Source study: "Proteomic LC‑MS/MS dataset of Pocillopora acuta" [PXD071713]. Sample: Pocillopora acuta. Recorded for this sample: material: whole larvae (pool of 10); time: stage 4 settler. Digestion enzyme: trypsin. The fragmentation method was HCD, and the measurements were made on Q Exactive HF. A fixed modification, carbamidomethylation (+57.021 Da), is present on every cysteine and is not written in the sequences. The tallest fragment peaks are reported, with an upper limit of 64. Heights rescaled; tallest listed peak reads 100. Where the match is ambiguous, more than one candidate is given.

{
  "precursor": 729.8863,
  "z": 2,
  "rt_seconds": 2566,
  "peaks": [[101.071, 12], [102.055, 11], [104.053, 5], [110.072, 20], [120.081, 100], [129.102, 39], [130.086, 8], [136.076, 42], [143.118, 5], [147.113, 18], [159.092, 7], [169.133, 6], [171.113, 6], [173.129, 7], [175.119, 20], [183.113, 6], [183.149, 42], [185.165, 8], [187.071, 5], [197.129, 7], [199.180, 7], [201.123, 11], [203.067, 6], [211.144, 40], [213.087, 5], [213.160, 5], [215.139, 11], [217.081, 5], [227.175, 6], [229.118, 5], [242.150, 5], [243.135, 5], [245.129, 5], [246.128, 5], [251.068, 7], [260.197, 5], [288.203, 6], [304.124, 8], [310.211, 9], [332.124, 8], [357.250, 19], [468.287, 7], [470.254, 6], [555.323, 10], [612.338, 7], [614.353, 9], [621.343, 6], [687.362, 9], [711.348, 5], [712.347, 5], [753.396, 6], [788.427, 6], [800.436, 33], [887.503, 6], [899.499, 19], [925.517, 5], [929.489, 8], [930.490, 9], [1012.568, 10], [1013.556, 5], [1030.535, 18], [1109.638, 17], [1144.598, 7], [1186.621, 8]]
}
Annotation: 147.113: y1 | 260.197: y2 | 357.250: y3 | 614.353: y5 | 800.436: y6 | 899.499: y7 | 1109.638: y9 | 555.323: y9^2+ | 203.067: b2 | 129.102: y1-H2O | 130.086: y1-NH3 | 468.287: y4-NH3 | 332.124: b3-H2O | 310.211: int. PLV | 753.396: int. PLVWEQ | 101.071: imm. Q | 102.055: imm. E | 120.081: imm. F | 159.092: imm. W
Candidate peptides:
* DSFPLVWEQPLK (firm)
Mods: none; Theoretical neutral mass: 1457.7555 Da; Precursor mass error: +1.8 ppm; Matched intensity: 44%; Bond coverage: 8 of 11; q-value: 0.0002; Order taken from the database: D1-S2, P4-L5, E8-Q9